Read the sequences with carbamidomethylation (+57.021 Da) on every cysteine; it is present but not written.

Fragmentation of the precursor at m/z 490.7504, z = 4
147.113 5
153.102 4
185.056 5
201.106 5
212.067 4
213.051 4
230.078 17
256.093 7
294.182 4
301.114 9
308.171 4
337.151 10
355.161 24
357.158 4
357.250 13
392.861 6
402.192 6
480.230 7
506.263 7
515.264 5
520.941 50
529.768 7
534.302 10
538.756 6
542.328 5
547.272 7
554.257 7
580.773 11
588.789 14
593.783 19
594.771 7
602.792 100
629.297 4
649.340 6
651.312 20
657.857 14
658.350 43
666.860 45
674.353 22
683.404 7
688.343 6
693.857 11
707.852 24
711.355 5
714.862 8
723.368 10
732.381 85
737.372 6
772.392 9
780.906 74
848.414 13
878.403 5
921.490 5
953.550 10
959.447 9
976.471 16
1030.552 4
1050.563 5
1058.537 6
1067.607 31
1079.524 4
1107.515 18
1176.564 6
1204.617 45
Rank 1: DNAVPMQHNNRPTQPLK
Confidence: 0.99
Next best: n/a
Calculated mass: 1958.9745 Da
Error: -1.0 ppm
Backbone bonds with an ion: 10 of 16
Source protein: Carbonic anhydrase 1 (CA1, P00915)
Position in protein: 237-253
Organism: Homo sapiens
Observed mass: 1958.972 Da
Cleavage: one end was not made by the enzyme
Residues whose order the peaks leave open: D1-N2, Q7-H8, N10-R11, P12-Q14, P15-L16
Peak assignments:
147.113 5 y1+
153.102 4 unknown
185.056 5 unknown
201.106 5 unknown
212.067 4 b2-H2O+
213.051 4 b2-NH3+
230.078 17 b2+
256.093 7 unknown
294.182 4 unknown
301.114 9 b3+
308.171 4 unknown
337.151 10 unknown
355.161 24 unknown
357.158 4 int. PMQ
357.250 13 y3+
392.861 6 unknown
402.192 6 unknown
480.230 7 unknown
506.263 7 unknown
515.264 5 unknown
520.941 50 y13+++
529.768 7 unknown
534.302 10 y9++
538.756 6 unknown
542.328 5 unknown
547.272 7 unknown
554.257 7 unknown
580.773 11 unknown
588.789 14 unknown
593.783 19 unknown
594.771 7 unknown
602.792 100 unknown
629.297 4 unknown
649.340 6 unknown
651.312 20 unknown
657.857 14 y11-H2O++
658.350 43 y11-NH3++
666.860 45 y11++
674.353 22 unknown
683.404 7 y6+
688.343 6 unknown
693.857 11 unknown
707.852 24 unknown
711.355 5 unknown
714.862 8 unknown
723.368 10 unknown
732.381 85 y12++
737.372 6 unknown
772.392 9 y13-NH3++
780.906 74 y13++
848.414 13 unknown
878.403 5 unknown
921.490 5 unknown
953.550 10 y8+
959.447 9 unknown
976.471 16 unknown
1030.552 4 unknown
1050.563 5 y9-NH3+
1058.537 6 unknown
1067.607 31 unknown
1079.524 4 unknown
1107.515 18 unknown
1176.564 6 unknown
1204.617 45 unknown

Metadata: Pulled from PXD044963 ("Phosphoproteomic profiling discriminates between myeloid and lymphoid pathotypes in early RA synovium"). Derived from Homo sapiens. The digest was prepared with trypsin. Spectra were acquired on Q Exactive.